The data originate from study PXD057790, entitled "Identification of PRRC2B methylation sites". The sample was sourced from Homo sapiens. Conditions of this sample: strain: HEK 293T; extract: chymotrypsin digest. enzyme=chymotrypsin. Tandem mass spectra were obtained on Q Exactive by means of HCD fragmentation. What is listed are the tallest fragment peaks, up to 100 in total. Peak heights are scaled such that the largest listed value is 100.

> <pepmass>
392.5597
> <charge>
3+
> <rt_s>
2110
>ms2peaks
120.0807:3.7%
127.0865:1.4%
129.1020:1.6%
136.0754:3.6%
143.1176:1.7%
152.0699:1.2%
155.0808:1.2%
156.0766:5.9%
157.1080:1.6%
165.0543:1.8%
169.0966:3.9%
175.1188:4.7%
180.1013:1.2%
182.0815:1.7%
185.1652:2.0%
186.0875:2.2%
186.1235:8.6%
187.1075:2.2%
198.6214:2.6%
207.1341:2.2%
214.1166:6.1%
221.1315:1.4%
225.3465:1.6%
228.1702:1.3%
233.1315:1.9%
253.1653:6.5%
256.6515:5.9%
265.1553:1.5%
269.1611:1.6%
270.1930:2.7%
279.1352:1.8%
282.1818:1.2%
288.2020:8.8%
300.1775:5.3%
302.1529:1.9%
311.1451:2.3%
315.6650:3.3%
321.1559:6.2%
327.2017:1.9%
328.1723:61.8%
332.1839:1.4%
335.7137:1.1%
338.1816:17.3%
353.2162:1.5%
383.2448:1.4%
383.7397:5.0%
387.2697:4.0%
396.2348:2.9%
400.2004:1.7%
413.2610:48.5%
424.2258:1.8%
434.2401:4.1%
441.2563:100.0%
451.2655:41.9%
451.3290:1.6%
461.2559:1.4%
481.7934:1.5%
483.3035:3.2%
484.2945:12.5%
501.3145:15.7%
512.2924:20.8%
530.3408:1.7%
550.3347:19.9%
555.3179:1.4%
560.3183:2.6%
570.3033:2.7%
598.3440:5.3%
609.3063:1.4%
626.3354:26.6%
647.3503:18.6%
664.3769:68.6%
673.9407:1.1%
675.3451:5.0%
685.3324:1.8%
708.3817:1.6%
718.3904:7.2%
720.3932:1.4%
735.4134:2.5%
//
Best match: RGNLANVIRY, very strong
Formula: C51H86N18O14
Monoisotopic mass: 1174.6571 Da
Mass error: +0.2 ppm
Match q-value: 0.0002
Observed mass: 1174.657 Da
Annotated peaks: 182.0815 = y1+ | 338.1816 = y2+ | 451.2655 = y3+ | 550.3347 = y4+ | 664.3769 = y5+ | 735.4134 = y6+ | 328.1723 = b3+ | 441.2563 = b4+ | 221.1315 = b4++ | 512.2924 = b5+ | 256.6515 = b5++ | 626.3354 = b6+ | 321.1559 = y2-NH3+ | 434.2401 = y3-NH3+ | 647.3503 = y5-NH3+ | 718.3904 = y6-NH3+ | 311.1451 = b3-NH3+ | 156.0766 = b3-NH3++ | 424.2258 = b4-NH3+ | 609.3063 = b6-NH3+ | 708.3817 = b7-NH3+ | 300.1775 = a3+ | 413.2610 = a4+ | 484.2945 = a5+ | 598.3440 = a6+ | 186.0875 = int(AN) | 186.1235 = int(NV-CO) | 214.1166 = int(NV) | 270.1930 = int(IR) | 327.2017 = int(NVI) | 483.3035 = int(NVIR) | 136.0754 = imm Y